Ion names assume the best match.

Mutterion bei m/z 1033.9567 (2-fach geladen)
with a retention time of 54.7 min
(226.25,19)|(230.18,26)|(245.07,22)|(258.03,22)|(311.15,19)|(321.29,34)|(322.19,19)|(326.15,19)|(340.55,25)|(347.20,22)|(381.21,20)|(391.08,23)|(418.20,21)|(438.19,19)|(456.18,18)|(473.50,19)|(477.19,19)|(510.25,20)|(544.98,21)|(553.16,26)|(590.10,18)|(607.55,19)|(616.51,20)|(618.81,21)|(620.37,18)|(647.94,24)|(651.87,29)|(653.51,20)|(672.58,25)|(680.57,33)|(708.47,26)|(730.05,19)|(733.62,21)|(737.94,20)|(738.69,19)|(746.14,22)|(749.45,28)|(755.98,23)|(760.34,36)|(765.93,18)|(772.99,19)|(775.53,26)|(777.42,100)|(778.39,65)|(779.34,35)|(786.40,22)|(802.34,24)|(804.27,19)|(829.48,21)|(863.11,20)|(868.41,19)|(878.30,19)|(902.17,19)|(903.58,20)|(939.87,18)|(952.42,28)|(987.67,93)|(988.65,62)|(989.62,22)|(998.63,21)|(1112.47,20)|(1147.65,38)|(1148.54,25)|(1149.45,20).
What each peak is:
mz,ion
777.42,y7
987.67,y9
778.39,y7 13C
988.65,y9 13C
1147.65,y10
680.57,y6
230.18,a2
1148.54,y10 13C
258.03,b2
998.63,y17++
Putative peptide: AWGSTC[Carbamidomethyl]EQC[Carbamidomethyl]PLPGTEAFR
Confidence in the match: probable, 90%
Mods: carbamidomethylation on C6 and carbamidomethylation on C9 | Calculated mass: 2065.8986 Da | Matched intensity: 29% | Bond coverage: 6 of 17 | Taxon: Mus musculus | Residues the ladder does not order: G3-Q8, P10-L11, G13-R18

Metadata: Species sampled: Mus musculus. Digestion: trypsin. MS2 resolution: low (0.5 m/z tolerance).